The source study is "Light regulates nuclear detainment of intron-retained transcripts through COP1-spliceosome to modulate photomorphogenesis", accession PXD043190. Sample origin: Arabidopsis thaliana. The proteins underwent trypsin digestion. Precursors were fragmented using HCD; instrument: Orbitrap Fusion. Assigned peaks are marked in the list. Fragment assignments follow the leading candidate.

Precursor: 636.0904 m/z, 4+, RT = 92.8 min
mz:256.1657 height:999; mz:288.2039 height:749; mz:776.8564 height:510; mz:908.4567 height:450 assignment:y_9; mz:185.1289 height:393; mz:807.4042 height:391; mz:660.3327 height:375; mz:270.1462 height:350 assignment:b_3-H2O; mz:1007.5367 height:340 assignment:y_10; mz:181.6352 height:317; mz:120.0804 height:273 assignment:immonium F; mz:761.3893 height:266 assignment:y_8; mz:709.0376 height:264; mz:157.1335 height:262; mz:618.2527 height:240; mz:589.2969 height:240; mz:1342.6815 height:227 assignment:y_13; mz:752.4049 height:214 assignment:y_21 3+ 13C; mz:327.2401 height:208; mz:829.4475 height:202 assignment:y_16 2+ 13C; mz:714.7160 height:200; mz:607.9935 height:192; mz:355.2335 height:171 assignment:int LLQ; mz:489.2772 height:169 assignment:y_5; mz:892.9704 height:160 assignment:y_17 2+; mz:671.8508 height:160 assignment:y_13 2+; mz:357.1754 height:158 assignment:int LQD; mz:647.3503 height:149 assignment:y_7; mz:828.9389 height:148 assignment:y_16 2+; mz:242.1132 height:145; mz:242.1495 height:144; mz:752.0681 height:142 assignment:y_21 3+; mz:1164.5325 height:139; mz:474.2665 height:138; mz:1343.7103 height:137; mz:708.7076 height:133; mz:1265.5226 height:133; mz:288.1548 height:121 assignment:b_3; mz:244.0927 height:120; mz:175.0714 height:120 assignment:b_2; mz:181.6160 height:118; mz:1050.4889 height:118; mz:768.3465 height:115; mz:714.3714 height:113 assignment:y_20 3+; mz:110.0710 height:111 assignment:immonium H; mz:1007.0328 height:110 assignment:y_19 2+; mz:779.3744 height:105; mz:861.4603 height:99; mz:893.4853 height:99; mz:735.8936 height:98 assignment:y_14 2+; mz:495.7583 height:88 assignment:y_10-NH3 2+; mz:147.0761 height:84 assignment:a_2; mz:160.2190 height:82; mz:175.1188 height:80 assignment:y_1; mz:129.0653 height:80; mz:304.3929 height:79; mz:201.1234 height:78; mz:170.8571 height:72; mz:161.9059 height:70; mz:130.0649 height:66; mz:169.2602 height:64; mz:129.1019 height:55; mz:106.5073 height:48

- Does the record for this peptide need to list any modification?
  None.

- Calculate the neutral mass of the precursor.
  2540.332 Da; that is (m/z − 1.00728) times 4.

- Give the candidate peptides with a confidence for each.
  {"SSLLQDIQSVKPTHVFNSAGVTGR": 0.99}